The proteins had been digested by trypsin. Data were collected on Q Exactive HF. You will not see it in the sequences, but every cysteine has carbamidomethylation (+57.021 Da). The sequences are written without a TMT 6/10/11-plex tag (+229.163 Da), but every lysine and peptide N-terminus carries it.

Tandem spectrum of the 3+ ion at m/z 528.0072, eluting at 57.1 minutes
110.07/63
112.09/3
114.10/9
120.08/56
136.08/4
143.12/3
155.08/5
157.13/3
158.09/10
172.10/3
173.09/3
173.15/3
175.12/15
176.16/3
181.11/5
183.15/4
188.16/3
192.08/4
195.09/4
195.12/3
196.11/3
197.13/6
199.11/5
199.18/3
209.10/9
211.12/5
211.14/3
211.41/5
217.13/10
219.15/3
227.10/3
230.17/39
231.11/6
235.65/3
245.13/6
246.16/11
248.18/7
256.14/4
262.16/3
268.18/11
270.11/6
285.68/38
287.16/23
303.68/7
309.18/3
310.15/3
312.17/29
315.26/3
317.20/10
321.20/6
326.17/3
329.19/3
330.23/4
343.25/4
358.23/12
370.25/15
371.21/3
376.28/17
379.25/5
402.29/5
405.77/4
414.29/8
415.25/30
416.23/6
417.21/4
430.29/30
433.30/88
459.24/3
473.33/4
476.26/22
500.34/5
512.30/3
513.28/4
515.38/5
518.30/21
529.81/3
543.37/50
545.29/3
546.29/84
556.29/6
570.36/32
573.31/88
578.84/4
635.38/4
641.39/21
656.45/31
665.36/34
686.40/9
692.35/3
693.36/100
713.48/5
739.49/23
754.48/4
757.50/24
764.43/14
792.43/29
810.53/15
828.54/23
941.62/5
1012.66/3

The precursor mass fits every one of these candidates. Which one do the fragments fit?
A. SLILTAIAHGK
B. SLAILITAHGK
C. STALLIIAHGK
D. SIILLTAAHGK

Option: A; peptide: SLILTAIAHGK. b and y ions matched in the spectrum: 15 for A, 10 for B, 11 for C and 12 for D.

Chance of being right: 0.99
Identified fragments: 110.07 is imm H, 230.17 is tag ion, 285.68 is y3^2, 317.20 is b1, 321.20 is y4^2, 376.28 is y1, 402.29 is a2, 430.29 is b2, 433.30 is y2, 515.38 is a3, 543.37 is b3, 570.36 is y3, 641.39 is y4, 656.45 is b4, 739.49 is b5-H2O, 754.48 is y5, 757.50 is b5, 810.53 is b6-H2O, 828.54 is b6, 941.62 is b7, 1012.66 is b8